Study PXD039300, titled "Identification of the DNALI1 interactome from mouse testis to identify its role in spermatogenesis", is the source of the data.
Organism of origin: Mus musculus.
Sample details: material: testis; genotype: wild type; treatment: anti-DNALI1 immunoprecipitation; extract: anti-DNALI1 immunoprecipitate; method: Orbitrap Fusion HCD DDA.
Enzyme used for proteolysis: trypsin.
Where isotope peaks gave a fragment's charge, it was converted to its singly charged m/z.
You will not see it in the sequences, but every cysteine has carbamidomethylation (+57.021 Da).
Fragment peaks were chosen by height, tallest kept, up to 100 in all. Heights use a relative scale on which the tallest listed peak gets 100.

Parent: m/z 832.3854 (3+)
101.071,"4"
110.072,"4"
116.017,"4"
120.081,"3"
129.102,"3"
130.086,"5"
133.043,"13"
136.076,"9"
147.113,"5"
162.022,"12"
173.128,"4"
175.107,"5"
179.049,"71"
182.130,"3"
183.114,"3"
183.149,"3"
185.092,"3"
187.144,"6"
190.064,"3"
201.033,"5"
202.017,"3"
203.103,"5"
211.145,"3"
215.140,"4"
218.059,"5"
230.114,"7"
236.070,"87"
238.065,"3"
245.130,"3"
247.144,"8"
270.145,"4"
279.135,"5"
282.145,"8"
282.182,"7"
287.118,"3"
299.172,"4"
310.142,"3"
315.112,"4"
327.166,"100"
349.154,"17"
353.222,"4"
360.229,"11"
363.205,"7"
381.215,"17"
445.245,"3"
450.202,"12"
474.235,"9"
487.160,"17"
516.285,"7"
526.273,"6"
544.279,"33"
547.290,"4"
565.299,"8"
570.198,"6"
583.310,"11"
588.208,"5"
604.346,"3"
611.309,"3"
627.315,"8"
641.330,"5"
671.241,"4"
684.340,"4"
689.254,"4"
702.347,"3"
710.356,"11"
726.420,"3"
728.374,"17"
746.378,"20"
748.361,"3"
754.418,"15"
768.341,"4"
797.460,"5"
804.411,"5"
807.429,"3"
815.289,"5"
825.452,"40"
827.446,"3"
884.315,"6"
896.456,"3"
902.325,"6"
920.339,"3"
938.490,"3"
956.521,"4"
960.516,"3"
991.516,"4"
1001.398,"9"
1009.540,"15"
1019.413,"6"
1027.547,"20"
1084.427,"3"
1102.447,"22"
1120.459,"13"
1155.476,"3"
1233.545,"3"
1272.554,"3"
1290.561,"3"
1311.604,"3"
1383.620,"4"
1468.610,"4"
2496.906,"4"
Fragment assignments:
179.05,y1
236.07,y2
349.15,y3
450.20,y4
1468.61,y15
203.10,b2
583.31,b6
746.38,b7
1027.55,b10
218.06,y2-H2O
185.09,b2-H2O
282.15,b3-H2O
565.30,b6-H2O
1009.54,b10-H2O
175.11,a2
282.18,int. PLA
315.11,int. PGC
381.22,int. PPSV
445.25,int. YPLA
487.16,int. PGCGD
544.28,int. PPSVY
588.21,int. PGCGDT
641.33,int. PPSVYP
133.04,imm. C(cam)
136.08,imm. Y
Interpretation: TTPPSVYPLAPGCGDTTGSSVTLGC
Certainty: 0.90
Lower-ranked matches: n/a
Modifications: only the fixed ones; Formula: C105H167N27O39S2; Theoretical neutral mass: 2494.1356 Da; Mass error: -0.5 ppm; Matched intensity: 44%; Cleavages seen: 8 of 24; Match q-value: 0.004; Specificity: one end was not made by the enzyme; Order not fixed by the main ion series: P3-V6, P8-A10, P11-V21